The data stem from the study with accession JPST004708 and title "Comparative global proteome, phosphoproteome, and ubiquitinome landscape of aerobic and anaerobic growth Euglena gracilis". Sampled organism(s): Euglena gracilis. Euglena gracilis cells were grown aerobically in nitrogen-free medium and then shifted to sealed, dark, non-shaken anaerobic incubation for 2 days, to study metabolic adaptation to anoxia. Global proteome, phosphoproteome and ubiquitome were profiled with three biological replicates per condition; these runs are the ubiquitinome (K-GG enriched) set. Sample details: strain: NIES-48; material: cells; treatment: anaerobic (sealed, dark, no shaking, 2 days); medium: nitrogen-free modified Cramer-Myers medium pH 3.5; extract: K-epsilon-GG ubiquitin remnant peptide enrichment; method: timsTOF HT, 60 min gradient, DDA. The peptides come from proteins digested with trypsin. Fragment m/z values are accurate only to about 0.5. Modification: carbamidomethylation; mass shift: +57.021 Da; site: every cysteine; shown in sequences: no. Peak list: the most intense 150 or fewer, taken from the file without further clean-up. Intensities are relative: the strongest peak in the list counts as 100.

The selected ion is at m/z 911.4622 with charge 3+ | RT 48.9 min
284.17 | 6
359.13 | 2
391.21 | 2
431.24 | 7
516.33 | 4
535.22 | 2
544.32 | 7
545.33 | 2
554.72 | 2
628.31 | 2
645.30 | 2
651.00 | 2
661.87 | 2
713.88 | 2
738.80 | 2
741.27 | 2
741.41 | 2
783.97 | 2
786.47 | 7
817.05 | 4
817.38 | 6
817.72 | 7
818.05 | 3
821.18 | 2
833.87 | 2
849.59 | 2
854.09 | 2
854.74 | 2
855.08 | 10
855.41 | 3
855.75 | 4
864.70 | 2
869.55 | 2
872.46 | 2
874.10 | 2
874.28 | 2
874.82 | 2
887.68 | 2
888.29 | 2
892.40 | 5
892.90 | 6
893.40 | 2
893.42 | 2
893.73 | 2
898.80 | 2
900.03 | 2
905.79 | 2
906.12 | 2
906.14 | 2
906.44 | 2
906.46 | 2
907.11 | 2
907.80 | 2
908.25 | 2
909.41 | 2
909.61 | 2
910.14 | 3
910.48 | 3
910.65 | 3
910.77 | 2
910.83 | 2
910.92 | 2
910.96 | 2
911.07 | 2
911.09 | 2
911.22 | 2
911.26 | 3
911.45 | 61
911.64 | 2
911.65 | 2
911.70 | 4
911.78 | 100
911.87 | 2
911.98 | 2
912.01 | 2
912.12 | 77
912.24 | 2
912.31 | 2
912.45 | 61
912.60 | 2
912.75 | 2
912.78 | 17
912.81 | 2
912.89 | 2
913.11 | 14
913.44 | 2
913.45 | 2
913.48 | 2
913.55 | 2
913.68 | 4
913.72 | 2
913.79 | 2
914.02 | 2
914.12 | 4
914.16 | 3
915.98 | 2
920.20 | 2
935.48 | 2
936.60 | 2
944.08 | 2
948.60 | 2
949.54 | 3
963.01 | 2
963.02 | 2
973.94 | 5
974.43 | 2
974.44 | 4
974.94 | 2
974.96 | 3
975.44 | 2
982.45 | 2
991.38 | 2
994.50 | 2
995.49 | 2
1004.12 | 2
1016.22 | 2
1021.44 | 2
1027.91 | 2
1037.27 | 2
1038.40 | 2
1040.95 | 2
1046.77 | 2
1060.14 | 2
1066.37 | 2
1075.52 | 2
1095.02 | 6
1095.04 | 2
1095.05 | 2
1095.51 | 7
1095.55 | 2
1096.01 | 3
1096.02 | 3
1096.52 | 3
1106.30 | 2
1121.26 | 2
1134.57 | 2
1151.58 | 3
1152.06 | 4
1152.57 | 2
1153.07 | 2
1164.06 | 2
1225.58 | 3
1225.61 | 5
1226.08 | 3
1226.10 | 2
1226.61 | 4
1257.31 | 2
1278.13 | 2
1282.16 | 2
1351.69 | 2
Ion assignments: b3 at 284.17, b4 at 431.24, b5 at 544.32, b5 isotope at 545.33, b6 at 786.47, y19+++ at 817.38, y20+++ at 855.08, y15++ at 892.40, b7 at 949.54, y16++ at 973.94, y8 at 1038.40, y17++ at 1095.51, b18++ at 1106.30, y18++ at 1152.06, y19++ at 1225.58
Hits:
1. GILFIK[+114.0429]YPIEHGIVTNWDDMEK [90%]
Calculated monoisotopic mass: 2731.3680 Da; Precursor error: -1.2 ppm; Backbone bonds with an ion: 8 of 21; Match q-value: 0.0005; Protein match: Actin (O65204); Precursor neutral mass: 2731.365 Da; Order not shown by the fragments: G1-I2, P8-V14, T15-D18, D19-K22